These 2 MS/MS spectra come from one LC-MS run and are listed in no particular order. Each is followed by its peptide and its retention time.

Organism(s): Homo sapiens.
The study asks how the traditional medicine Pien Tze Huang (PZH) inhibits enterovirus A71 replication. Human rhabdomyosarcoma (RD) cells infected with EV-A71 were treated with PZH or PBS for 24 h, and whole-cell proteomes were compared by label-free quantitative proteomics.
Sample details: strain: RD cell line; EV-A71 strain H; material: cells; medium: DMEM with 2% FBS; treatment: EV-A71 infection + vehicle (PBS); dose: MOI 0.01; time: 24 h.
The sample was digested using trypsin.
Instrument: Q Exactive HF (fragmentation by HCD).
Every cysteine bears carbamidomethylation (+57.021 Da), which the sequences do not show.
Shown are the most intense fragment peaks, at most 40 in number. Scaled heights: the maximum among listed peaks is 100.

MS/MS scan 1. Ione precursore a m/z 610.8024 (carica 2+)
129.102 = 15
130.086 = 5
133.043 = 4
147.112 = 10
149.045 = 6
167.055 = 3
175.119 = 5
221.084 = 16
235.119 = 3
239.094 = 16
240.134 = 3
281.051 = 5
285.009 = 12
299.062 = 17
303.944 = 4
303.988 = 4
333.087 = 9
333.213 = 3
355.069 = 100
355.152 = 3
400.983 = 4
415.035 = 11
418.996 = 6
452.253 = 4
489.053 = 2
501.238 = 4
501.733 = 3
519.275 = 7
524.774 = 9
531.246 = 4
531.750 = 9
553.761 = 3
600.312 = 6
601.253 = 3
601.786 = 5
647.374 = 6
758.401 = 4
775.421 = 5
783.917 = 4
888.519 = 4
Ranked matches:
#1 GDCLQKGESVK	99%
Peak labels: 129.10 y_1-H2O, 147.11 y_1, 524.77 y_9(2+), 333.09 b_3, 519.28 y_5, 647.37 y_6, 775.42 y_7, 601.79 prec-H2O(2+), 130.09 y_1-NH3, 758.40 y_7-NH3, 888.52 y_8, 133.04 C(cam) immonium, 333.21 y_3
RT (min): 13.2

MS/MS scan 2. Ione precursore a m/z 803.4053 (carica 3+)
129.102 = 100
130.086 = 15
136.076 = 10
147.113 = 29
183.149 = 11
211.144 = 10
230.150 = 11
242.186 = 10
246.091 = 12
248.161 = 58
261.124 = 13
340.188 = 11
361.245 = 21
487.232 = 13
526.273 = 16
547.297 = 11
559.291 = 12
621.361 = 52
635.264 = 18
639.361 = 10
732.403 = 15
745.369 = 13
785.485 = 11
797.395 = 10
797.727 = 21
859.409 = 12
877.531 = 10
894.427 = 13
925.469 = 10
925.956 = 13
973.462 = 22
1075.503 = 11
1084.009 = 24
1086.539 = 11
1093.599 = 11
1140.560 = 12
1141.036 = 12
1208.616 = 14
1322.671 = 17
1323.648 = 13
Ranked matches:
#1 KLGEMWNNLNDSEKQPYITK	99%
Peak labels: 129.10 y_1-H2O, 248.16 y_2, 621.36 y_5, 147.11 y_1, 1084.01 y_18(2+), 973.46 b_8, 797.73 prec-NH3(3+), 361.25 y_3, 1322.67 y_11, 130.09 y_1-NH3, 732.40 y_6-NH3, 1208.62 y_10, 745.37 b_6, 487.23 b_8(2+), 261.12 PY internal, 894.43 b_15(2+), 1140.56 y_19(2+), 559.29 b_5, 859.41 b_7, 1075.50 y_18-NH3(2+), 1093.60 y_9, 230.15 y_2-H2O, 1086.54 b_9, 547.30 y_9(2+), 242.19 b_2, 925.47 y_15(2+), 797.40 prec-H2O(3+), 136.08 Y immonium
RT (min): 39.8